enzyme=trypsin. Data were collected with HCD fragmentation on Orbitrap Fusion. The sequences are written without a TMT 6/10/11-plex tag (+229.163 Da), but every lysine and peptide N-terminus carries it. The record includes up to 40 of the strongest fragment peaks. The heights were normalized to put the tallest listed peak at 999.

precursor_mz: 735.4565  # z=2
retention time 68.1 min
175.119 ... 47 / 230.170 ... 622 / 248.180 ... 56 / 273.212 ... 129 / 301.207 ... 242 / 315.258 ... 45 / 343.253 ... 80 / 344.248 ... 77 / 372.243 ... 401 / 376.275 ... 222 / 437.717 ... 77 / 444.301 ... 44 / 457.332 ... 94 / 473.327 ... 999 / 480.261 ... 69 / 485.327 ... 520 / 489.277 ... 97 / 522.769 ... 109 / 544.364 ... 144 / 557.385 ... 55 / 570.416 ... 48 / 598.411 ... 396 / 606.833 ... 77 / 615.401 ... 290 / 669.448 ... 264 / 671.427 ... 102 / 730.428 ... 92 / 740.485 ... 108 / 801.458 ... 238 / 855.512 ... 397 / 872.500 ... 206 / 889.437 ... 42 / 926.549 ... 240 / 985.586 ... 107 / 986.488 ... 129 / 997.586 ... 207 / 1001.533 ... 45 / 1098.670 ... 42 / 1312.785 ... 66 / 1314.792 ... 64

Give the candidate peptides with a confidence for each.
AALLAADAAPK - 99%

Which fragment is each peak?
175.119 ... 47 [?] / 230.170 ... 622 [cleaved tag] / 248.180 ... 56 [?] / 273.212 ... 129 [a1] / 301.207 ... 242 [b1] / 315.258 ... 45 [?] / 343.253 ... 80 [?] / 344.248 ... 77 [a2] / 372.243 ... 401 [b2] / 376.275 ... 222 [y1] / 437.717 ... 77 [?] / 444.301 ... 44 [?] / 457.332 ... 94 [a3] / 473.327 ... 999 [y2] / 480.261 ... 69 [?] / 485.327 ... 520 [b3] / 489.277 ... 97 [?] / 522.769 ... 109 [?] / 544.364 ... 144 [y3] / 557.385 ... 55 [?] / 570.416 ... 48 [a4] / 598.411 ... 396 [b4] / 606.833 ... 77 [?] / 615.401 ... 290 [y4] / 669.448 ... 264 [b5] / 671.427 ... 102 [?] / 730.428 ... 92 [y5] / 740.485 ... 108 [b6] / 801.458 ... 238 [y6] / 855.512 ... 397 [b7] / 872.500 ... 206 [y7] / 889.437 ... 42 [?] / 926.549 ... 240 [b8] / 985.586 ... 107 [y8] / 986.488 ... 129 [?] / 997.586 ... 207 [b9] / 1001.533 ... 45 [?] / 1098.670 ... 42 [y9] / 1312.785 ... 66 [?] / 1314.792 ... 64 [?]

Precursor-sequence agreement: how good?
Since the calculated m/z is 735.4582, the error works out to -2.4 ppm.